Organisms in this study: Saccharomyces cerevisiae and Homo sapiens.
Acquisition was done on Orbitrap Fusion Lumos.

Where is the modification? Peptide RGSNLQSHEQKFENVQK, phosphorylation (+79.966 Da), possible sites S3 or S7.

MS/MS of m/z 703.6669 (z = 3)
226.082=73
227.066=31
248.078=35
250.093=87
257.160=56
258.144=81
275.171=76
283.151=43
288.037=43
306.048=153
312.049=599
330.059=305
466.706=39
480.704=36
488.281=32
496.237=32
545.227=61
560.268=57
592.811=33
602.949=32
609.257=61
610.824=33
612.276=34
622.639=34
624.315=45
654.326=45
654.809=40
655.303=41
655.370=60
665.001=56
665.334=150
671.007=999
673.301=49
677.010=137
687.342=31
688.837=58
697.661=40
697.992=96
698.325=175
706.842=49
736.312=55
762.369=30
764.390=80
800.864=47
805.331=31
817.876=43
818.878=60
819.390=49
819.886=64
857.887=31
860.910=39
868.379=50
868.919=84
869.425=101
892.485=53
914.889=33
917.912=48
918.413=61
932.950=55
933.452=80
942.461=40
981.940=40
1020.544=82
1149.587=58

What is seen for y11++ at 687.342 and b6 at 736.312 fits S3 and does not fit S7. The modification is assigned to S3: RGS[Phospho]NLQSHEQKFENVQK.

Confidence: 95%
Annotation:
- y2-H2O, 257.160
- y2-NH3, 258.144
- y2, 275.171
- b3-H3PO4, 283.151
- b8++, 480.704
- y4, 488.281
- b9-H3PO4++, 496.237
- b9++, 545.227
- b10-H3PO4++, 560.268
- b10++, 609.257
- b11-H3PO4++, 624.315
- p-H3PO4+++, 671.007
- b11++, 673.301
- y11++, 687.342
- p-H2O+++, 697.661
- p-NH3+++, 697.992
- p-NH3+++ isotope, 698.325
- b6, 736.312
- b13-H3PO4++, 762.369
- y6, 764.390
- b7-H2O, 805.331
- b14-H3PO4++, 819.390
- b14-H3PO4++ isotope, 819.886
- b14++, 868.379
- b15-H3PO4++, 868.919
- b15-H3PO4++ isotope, 869.425
- y7, 892.485
- b15++, 917.912
- b15++ isotope, 918.413
- b16-H3PO4++, 932.950
- b16-H3PO4++ isotope, 933.452
- b16++, 981.940
- y8, 1020.544
- y9, 1149.587